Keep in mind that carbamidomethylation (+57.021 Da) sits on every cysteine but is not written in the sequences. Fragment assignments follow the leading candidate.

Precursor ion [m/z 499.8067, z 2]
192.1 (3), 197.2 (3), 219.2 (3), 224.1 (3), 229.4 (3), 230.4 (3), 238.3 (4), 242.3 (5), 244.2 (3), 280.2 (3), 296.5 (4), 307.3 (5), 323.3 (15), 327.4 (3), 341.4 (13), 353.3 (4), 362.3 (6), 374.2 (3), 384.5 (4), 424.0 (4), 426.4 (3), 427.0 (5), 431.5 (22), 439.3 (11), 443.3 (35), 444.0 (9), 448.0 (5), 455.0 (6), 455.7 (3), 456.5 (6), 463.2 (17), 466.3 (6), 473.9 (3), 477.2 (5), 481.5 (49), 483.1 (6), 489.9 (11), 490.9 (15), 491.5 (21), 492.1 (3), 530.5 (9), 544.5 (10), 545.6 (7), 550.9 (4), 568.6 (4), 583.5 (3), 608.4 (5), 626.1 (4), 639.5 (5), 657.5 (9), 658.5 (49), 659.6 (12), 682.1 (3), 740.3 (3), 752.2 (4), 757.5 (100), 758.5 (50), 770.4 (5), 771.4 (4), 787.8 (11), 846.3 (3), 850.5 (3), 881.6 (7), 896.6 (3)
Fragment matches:
431.5 → y4+
544.5 → y5+
658.5 → y6+
757.5 → y7+
443.3 → y8++
242.3 → b2+
341.4 → b3+
568.6 → b5+
639.5 → b6+
323.3 → b3-H2O+
490.9 → precursor-H2O++
659.6 → y6+ isotope
758.5 → y7+ isotope
Proposed sequence: IKVNLANAR
P(correct): 99%
Next best: none
Monoisotopic mass: 997.6033 Da
Intensity explained: 51%
Cleavages seen: 6 of 8
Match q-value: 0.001
Protein match: RRM domain-containing protein (M408DRAFT_56971, A0A0C3BIJ0)
Species: Serendipita vermifera
Order not fixed by the main ion series: N7-R9

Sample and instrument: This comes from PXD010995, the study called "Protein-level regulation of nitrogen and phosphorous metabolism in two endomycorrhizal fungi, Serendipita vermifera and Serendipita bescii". This sample is of Serendipita vermifera MAFF 305830 origin. Sample conditions: method: 2D LC-MS/MS, LTQ Orbitrap. Proteins were cut into peptides with trypsin. Fragment tolerance: 0.5 m/z.